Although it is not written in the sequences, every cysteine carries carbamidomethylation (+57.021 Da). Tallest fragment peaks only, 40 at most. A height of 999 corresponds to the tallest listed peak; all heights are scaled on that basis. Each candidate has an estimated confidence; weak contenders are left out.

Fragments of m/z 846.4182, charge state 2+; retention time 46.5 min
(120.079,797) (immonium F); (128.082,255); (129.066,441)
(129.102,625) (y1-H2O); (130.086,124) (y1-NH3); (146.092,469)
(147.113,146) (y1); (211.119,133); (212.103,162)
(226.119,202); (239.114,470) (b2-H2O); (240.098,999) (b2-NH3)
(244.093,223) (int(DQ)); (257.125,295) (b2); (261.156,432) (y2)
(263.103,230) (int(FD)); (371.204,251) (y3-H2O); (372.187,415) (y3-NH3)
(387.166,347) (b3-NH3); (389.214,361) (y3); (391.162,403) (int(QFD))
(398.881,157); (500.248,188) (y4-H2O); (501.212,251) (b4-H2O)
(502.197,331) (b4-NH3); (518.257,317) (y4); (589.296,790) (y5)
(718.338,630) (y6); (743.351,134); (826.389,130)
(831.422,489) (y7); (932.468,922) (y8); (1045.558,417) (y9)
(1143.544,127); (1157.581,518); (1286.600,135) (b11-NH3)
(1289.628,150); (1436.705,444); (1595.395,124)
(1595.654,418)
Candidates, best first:
* QQFDQLTLEAEQNK (99%)
Modifications: none
Molecular formula: C72H114N20O27
Mass error: +3.3 ppm
Explained intensity: 73%
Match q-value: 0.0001
Source protein: Microtubule-associated protein RP/EB family member 1 (G4VQH7)
Protein positions: 205-218
Species: Schistosoma mansoni
Order taken from the database: F3-Q5

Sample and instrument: The material is from Schistosoma mansoni. The digesting enzyme was trypsin.